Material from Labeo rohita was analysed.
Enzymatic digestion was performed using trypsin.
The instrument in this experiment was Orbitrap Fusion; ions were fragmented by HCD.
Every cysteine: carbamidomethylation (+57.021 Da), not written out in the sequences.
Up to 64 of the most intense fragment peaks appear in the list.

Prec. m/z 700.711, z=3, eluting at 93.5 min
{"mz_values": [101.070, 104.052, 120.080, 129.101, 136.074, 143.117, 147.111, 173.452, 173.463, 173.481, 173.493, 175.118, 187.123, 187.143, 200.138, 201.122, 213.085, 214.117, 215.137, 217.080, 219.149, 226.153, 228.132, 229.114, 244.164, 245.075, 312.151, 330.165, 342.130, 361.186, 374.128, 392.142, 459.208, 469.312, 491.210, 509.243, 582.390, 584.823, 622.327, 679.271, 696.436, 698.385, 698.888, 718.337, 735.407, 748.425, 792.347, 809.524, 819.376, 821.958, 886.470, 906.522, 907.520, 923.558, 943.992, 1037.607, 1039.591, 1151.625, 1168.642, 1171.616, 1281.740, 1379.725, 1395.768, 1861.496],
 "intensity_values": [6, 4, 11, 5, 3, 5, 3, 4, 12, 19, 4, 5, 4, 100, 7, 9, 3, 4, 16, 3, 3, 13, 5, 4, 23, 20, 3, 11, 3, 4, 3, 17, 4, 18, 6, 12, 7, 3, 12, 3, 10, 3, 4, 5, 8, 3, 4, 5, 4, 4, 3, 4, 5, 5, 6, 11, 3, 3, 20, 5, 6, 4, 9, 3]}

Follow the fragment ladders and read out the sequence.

The 3+ precursor ion, m/z 700.711, has neutral mass 2099.111 Da.

y ions: C-terminus first, starting mass water plus a proton (19.018):
y1 147.111: +128.093 = K
y2 244.164: +97.053 = P
y4 469.312: +225.148 = maybe K + P; order not shown
y5 582.390: +113.078 = L/I
y6 696.436: +114.046 = N
y7 809.524: +113.088 = L/I
y8 923.558: +114.034 = N
y9 1037.607: +114.049 = N
y10 1168.642: +131.035 = M
y11 1281.740: +113.098 = L/I
y12 1395.768: +114.028 = N
From the last y ion to the whole peptide (MH+): 704.35 = a gap of unknown composition

Beginning at a proton (1.007), read the b ions from the N-terminus:
b2 215.137: +214.130 = maybe L/I + T; order not shown
b3 330.165: +115.028 = D
b4 459.208: +129.043 = E
b? 819.376: +360.168 = a gap of unknown composition

b 459.208 plus y 1395.768 differs from the neutral mass plus two protons by 246.15 = maybe F + V; order not shown

These singly charged ions give only part of the sequence: {214.130}DE{246.15}NLMNNLNL{225.148}PK. Any L could be I.

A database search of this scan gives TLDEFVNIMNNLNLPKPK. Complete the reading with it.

214.130 = TL (calculated 214.132)
246.15 = FV (calculated 246.137)
225.148 = PK (calculated 225.148)
Total: 2099.109 Da calculated, 2099.111 Da from the precursor.

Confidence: 99%
Ion assignments: [(104.052, "imm M"), (120.080, "imm F"), (129.101, "y1-H2O"), (147.111, "y1"), (187.143, "a2"), (200.138, "internal NI-CO"), (214.117, "internal VN"), (215.137, "b2"), (217.080, "internal DE-CO"), (226.153, "y2-H2O"), (228.132, "internal NI"), (244.164, "y2"), (245.075, "internal DE"), (312.151, "b3-H2O"), (330.165, "b3"), (361.186, "internal FVN"), (392.142, "internal DEF"), (459.208, "b4"), (469.312, "y4"), (491.210, "internal DEFV"), (582.390, "y5"), (584.823, "y10++"), (696.436, "y6"), (698.385, "y12++"), (698.888, "y12++ 13C"), (809.524, "y7"), (819.376, "b7"), (906.522, "y8-NH3"), (907.520, "y8-NH3 13C"), (923.558, "y8"), (1037.607, "y9"), (1151.625, "y10-NH3"), (1168.642, "y10"), (1281.740, "y11"), (1395.768, "y12")]